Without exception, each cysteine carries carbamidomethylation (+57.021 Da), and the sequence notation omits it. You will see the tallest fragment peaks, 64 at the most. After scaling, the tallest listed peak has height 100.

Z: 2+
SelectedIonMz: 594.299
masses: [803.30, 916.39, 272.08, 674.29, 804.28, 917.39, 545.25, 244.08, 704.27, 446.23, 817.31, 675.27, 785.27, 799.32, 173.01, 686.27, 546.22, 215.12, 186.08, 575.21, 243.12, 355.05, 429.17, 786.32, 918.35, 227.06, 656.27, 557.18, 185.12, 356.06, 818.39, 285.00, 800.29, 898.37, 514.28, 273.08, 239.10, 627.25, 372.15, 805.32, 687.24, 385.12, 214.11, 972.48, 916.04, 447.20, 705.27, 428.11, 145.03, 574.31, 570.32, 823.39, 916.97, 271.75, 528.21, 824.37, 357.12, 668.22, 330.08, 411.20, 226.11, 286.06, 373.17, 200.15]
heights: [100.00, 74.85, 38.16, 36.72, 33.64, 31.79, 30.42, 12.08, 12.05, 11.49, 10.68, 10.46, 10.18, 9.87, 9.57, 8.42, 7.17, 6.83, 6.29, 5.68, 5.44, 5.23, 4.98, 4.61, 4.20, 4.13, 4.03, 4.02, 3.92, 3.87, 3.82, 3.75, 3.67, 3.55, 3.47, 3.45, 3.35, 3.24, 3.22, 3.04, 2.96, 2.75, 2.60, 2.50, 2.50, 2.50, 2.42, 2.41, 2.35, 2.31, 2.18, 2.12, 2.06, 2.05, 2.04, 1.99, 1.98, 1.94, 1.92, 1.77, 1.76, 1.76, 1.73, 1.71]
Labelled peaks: y7 (803.30), y8 (916.39), b3 (272.08), y6 (674.29), y7 M+1 (804.28), y5 (545.25), a3 (244.08), y4 (446.23), y6 M+1 (675.27), y7-H2O (785.27), b2 (173.01), y5 M+1 (546.22), y2-H2O (215.12), y4-NH3 (429.17), y6-H2O (656.27), b5 (514.28), b4 (385.12), y4 M+1 (447.20), y4-H2O (428.11), a2 (145.03)
Assignment: DGVIEEVRGDV [firm]
Mods: none; Theoretical neutral mass: 1186.5830 Da; Share of listed intensity explained: 68%; Bond coverage: 6 of 10; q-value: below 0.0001; Protein: YlqD protein (Tery_1830, Q114I8); Protein's organism: Trichodesmium erythraeum; Measured neutral mass: 1186.583 Da

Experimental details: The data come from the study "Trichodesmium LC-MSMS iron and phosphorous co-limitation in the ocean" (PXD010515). The sample was sourced from Trichodesmium erythraeum IMS101. Sample details: strain: IMS101. Cleavage enzyme: trypsin. Spectrometer: Orbitrap Fusion. Fragment masses are of low resolution, good to about 0.5 m/z.